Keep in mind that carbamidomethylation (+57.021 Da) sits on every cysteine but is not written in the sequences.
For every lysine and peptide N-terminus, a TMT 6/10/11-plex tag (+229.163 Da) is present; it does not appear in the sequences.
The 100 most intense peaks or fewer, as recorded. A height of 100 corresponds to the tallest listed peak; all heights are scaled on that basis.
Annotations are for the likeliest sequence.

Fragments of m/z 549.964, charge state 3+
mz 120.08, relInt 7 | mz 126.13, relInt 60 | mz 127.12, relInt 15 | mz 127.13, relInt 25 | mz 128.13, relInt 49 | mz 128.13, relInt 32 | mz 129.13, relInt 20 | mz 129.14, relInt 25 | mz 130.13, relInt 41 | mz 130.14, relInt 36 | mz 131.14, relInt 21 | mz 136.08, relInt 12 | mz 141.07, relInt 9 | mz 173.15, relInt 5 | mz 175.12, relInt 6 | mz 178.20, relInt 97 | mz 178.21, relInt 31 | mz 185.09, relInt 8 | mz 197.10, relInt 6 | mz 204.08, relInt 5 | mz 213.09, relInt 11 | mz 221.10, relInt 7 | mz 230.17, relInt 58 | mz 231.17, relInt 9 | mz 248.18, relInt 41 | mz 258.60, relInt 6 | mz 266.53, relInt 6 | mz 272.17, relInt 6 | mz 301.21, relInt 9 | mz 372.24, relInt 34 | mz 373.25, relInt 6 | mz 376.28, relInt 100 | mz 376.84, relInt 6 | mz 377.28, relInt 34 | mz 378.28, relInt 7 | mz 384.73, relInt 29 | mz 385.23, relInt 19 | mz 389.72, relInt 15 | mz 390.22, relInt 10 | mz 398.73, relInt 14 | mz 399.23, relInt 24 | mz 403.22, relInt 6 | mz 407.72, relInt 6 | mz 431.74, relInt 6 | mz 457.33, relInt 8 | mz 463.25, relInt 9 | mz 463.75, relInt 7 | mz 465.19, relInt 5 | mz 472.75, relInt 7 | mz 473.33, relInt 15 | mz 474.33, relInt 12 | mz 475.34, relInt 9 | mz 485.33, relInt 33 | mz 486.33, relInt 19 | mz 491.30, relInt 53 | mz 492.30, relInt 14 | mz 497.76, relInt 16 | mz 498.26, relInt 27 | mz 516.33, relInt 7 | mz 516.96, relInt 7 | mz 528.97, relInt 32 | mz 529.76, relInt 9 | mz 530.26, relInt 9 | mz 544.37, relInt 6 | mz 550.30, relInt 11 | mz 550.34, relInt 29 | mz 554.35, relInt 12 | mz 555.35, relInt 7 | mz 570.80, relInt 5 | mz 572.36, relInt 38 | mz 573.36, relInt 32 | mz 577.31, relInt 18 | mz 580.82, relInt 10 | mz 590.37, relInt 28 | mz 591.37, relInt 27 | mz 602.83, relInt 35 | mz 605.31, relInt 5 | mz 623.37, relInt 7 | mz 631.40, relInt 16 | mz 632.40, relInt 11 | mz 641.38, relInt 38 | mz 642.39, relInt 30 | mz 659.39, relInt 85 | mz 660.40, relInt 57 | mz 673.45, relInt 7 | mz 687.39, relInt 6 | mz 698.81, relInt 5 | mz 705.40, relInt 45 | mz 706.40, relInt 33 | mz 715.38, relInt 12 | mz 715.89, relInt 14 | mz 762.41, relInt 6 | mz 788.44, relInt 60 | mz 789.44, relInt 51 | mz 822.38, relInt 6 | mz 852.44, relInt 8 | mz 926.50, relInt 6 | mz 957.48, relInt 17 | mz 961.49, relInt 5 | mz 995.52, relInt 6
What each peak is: 126.13 -> reporter ion | 127.12 -> reporter ion | 127.13 -> reporter ion | 128.13 -> reporter ion | 128.13 -> reporter ion | 129.13 -> reporter ion | 129.14 -> reporter ion | 130.13 -> reporter ion | 130.14 -> reporter ion | 131.14 -> reporter ion | 230.17 -> tag ion | 231.17 -> tag ion 13C | 301.21 -> b1 | 372.24 -> b2 | 373.25 -> b2 13C | 376.28 -> y1 | 377.28 -> y1 13C | 378.28 -> y1 13C2 | 389.72 -> b6-H2O(2+) | 390.22 -> b6-H2O(2+) 13C | 398.73 -> b6(2+) | 457.33 -> a3 | 485.33 -> b3 | 486.33 -> b3 13C | 491.30 -> y2 | 492.30 -> y2 13C | 529.76 -> b8(2+) | 530.26 -> b8(2+) 13C | 544.37 -> a4 | 554.35 -> b4-H2O | 555.35 -> b4-H2O 13C | 572.36 -> b4 | 590.37 -> y3 | 631.40 -> a5 | 632.40 -> a5 13C | 641.38 -> b5-H2O | 642.39 -> b5-H2O 13C | 659.39 -> b5 | 660.40 -> b5 13C | 687.39 -> y4-H2O | 705.40 -> y4 | 706.40 -> y4 13C | 788.44 -> y5-CH4SO | 789.44 -> y5-CH4SO 13C | 852.44 -> y5
Peptide call: AAISSHM(ox)DVDK [very high]
Intensity explained: 63%
Backbone bonds with an ion: 10 of 10
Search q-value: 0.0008
Source protein: Aldehyde dehydrogenase 1A1 (Aldh1a1, P24549)
Protein positions: 231-241
Termini: one end was not made by the enzyme

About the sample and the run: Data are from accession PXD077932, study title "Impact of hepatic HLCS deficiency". Species sampled: Mus musculus. Experimental condition: run type: fraction series; material: liver; genotype: Hlcs floxed; time: 24 h fasted; tmt mix: eGFP-injected control and iCre-injected Hlcs liver knockout; fraction: 14. Enzyme used for proteolysis: trypsin. Acquired on Orbitrap Fusion Lumos with HCD.